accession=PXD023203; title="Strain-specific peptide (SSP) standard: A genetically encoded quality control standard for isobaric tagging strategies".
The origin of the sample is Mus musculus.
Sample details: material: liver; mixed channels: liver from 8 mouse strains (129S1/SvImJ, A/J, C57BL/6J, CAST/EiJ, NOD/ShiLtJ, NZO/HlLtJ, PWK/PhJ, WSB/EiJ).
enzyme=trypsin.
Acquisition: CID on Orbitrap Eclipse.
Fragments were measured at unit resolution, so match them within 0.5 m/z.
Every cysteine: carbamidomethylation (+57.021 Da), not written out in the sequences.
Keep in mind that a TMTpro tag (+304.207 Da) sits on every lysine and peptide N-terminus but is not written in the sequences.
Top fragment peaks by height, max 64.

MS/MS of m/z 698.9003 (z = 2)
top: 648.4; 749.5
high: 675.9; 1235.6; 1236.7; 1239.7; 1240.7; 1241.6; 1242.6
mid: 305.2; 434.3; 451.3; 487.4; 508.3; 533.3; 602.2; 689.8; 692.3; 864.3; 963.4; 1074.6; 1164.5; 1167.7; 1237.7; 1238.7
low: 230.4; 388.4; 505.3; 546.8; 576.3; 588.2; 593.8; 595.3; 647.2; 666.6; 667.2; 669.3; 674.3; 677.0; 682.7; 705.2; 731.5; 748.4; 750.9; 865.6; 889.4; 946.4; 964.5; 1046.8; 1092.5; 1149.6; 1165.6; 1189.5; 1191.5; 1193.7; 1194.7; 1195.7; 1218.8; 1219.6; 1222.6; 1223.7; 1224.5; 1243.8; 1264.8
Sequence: T(fo)VDGPSGK
Estimated probability: 0.90
Not ruled out: none in contention
Modifications: formylation on T1; Molecular formula: C48[13C]14H103N11[15N]4O20; Calculated mass: 1395.7855 Da; Matched intensity: 47%; Cleavages seen: 6 of 7; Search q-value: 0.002; Residues the ladder does not order: P5-S6
Marked peaks: b1 = 434.3 | y1 = 451.3 | y2 = 508.3 | b2 = 533.3 | b3 = 648.4 | parent-H2O 2+ = 689.8 | y4 = 692.3 | y5-H2O = 731.5 | y5 = 749.5 | y6 = 864.3 | b6 = 889.4 | y7 = 963.4 | y7 M+1 = 964.5